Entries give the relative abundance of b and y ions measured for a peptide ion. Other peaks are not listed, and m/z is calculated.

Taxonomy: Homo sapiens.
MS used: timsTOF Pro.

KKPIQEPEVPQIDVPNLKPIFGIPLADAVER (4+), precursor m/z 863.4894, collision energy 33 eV
(304.162 33) [y2],
(435.738 100) [y8++],
(474.267 38) [y4],
(475.769 63) [b8++],
(525.303 51) [b9++],
(573.830 54) [b10++],
(589.294 67) [y5],
(595.393 17) [b5],
(637.859 74) [b11++],
(660.331 42) [y6],
(694.401 48) [b12++],
(699.393 37) [y13++],
(724.435 13) [b6],
(751.914 61) [b13++],
(773.415 44) [y7],
(801.448 56) [b14++],
(819.983 27) [y15++],
(821.488 46) [b7],
(870.468 83) [y8],
(925.530 30) [y17++],
(950.531 46) [b8],
(975.065 42) [y18++],
(983.552 17) [y9],
(1027.586 6) [b18++],
(1032.578 42) [y19++],
(1040.573 62) [y10],
(1049.599 44) [b9],
(1089.120 48) [y20++],
(1187.642 36) [y11],
(1201.676 44) [y22++],
(1291.241 40) [b23++],
(1397.779 21) [y13],
(1502.821 21) [b13]

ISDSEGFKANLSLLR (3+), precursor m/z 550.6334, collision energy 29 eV
(401.287 18) [y3],
(457.793 36) [y8++],
(468.227 29) [b9++],
(488.319 38) [y4],
(525.249 50) [b10++],
(531.327 29) [y9++],
(559.838 75) [y10++],
(601.403 22) [y5],
(624.359 23) [y11++],
(667.875 32) [y12++],
(715.446 8) [y6],
(725.388 32) [y13++],
(768.904 100) [y14++],
(786.483 79) [y7],
(914.578 21) [y8],
(1061.647 25) [y9],
(1118.668 19) [y10]

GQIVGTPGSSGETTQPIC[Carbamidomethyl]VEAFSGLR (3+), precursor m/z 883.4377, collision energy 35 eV
(299.171 38) [b3],
(398.240 11) [b4],
(455.261 100) [b5],
(519.755 73) [y9++],
(556.309 52) [b6],
(579.325 76) [y5],
(624.824 81) [y11++],
(650.362 13) [y6],
(779.405 81) [y7],
(797.415 53) [b9],
(878.473 69) [y8],
(1038.504 69) [y9],
(1047.002 71) [y20++],
(1175.571 11) [y23++],
(1248.641 29) [y11]

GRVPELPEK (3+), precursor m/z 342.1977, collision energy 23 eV
(270.150 66) [b5++],
(313.198 63) [b3],
(373.208 70) [y3],
(486.292 100) [y4],
(539.294 73) [b5],
(652.378 66) [b6],
(712.388 38) [y6]

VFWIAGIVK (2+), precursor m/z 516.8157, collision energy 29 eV
(246.181 60) [y2],
(416.287 97) [y4],
(433.223 64) [b3],
(487.324 52) [y5],
(546.307 52) [b4],
(600.408 91) [y6],
(786.487 74) [y7],
(933.556 100) [y8]

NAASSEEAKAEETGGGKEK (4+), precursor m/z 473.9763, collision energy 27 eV
(276.155 23) [y2],
(288.161 43) [y6++],
(338.685 46) [y7++],
(403.206 10) [y8++],
(431.188 48) [b5],
(461.272 18) [y4],
(518.293 35) [y5],
(567.293 58) [y11++],
(575.315 100) [y6],
(602.812 47) [y12++],
(667.333 30) [y13++],
(676.362 79) [y7],
(731.855 41) [y14++],
(745.324 23) [b16++],
(775.371 45) [y15++],
(805.405 22) [y8],
(818.887 52) [y16++],
(934.448 18) [y9],
(1005.485 35) [y10],
(1133.580 19) [y11]